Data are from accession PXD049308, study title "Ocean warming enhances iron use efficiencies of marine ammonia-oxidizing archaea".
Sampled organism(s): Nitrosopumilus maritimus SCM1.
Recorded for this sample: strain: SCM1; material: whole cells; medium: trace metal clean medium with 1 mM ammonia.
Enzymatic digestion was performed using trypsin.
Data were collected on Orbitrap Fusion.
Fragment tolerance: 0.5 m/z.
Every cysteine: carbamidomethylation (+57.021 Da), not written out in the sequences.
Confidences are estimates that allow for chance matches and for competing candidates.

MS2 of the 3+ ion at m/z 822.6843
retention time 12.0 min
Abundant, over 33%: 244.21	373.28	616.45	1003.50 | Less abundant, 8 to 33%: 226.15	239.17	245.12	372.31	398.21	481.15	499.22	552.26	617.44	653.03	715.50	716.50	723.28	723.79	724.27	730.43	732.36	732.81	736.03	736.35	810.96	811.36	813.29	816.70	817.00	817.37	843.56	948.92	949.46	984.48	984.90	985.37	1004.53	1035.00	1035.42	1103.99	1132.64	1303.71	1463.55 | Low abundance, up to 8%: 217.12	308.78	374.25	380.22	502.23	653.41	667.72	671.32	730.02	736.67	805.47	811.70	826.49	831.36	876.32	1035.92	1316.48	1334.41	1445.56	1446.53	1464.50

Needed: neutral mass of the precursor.
From (m/z − 1.00728) × 3 we get 2465.031 Da.

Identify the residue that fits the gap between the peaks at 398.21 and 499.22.
Delta = 101.01; match: threonine (T) (residue mass 101.05).

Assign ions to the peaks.
y2-H2O at 226.15; y2 at 244.21; y5²⁺ at 308.78; y3 at 372.31; b3-H2O at 380.22; b3 at 398.21; b4-H2O at 481.15; b4 at 499.22; b5-H2O at 552.26; y5 at 616.45; y5 iso1 at 617.44; b6-H2O at 653.41; b12²⁺ at 667.72; b6 at 671.32; y6 at 715.50; y6 iso1 at 716.50; b13-H2O²⁺ or y12-H2O²⁺ at 723.28; y12²⁺ or b13²⁺ at 732.36; b7-H2O at 813.29; prec-H2O³⁺ at 817.00; y7-NH3 at 826.49; b7 at 831.36; y7 at 843.56; b15²⁺ at 876.32; y16²⁺ at 948.92; y17²⁺ at 984.90; b9-H2O at 985.37; y8 or b9 at 1003.50; y18²⁺ at 1035.42; y9 at 1132.64; y11 at 1303.71; b12-H2O at 1316.48; b12 at 1334.41; b13-H2O at 1445.56; b13-NH3 at 1446.53; b13 at 1463.55; b13 iso1 at 1464.50

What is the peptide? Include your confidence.
EMHTATCGDCGNECQVPFKPK
Certainty: 99%
Close rivals: nothing close

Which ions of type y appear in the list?
y2, y3, y5, y6, y7, y9, y11, y16, y17 and y18.

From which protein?
CxxC-x17-CxxC domain-containing protein (Nmar_0298, A9A410), residues 8 to 28.